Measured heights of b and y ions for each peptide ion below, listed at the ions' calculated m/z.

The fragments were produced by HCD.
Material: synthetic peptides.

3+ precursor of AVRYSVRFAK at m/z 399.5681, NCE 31
147.113 : 29 y1
171.113 : 9 b2
218.150 : 7 y2
289.158 : 5 b5^2
327.214 : 4 b3
365.218 : 4 y3
416.743 : 100 b7^2
435.745 : 8 y7^2
490.277 : 52 b4
513.796 : 12 y8^2
521.319 : 7 y4
525.796 : 79 b9^2
563.330 : 23 y9^2
577.309 : 10 b5
620.388 : 4 y5
676.378 : 5 b6
707.420 : 5 y6
870.483 : 4 y7

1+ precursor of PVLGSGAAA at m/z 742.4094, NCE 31
161.092 : 5 y2
197.128 : 100 b2
232.129 : 3 y3
289.151 : 3 y4
310.213 : 49 b3
367.234 : 27 b4
376.183 : 6 y5
433.204 : 18 y6
454.266 : 24 b5
511.287 : 19 b6
546.288 : 42 y7
582.325 : 51 b7
653.362 : 34 b8

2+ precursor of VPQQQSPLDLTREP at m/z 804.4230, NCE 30
197.128 : 16 b2
325.187 : 13 b3
453.246 : 21 b4
578.304 : 2 y10^2
642.333 : 2 y11^2
706.362 : 5 y12^2
754.889 : 100 y13^2
1155.600 : 46 y10
1283.659 : 22 y11
1411.718 : 14 y12

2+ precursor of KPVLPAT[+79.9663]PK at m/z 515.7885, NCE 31
147.113 : 13 y1
226.155 : 33 b2
244.166 : 100 y2
325.223 : 11 b3
353.680 : 2 y6^2
425.180 : 3 y3
438.307 : 43 b4
451.741 : 48 y8^2
593.269 : 94 y5
606.397 : 4 b6
706.354 : 45 y6
787.411 : 2 b7
805.422 : 34 y7
884.464 : 5 b8
902.475 : 98 y8

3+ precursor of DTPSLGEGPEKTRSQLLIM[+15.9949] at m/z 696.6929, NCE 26
166.053 : 100 y1
217.082 : 31 b2
279.137 : 47 y2
392.221 : 6 y3
401.167 : 3 b4
505.305 : 3 y4
514.251 : 3 b5
571.272 : 1 b6
694.882 : 7 y12^2
700.315 : 3 b7
759.403 : 4 y13^2
787.914 : 29 y14^2
792.387 : 3 b15^2
844.456 : 8 y15^2
848.929 : 11 b16^2
887.972 : 17 y16^2
905.471 : 31 b17^2
936.498 : 89 y17^2
962.013 : 31 b18^2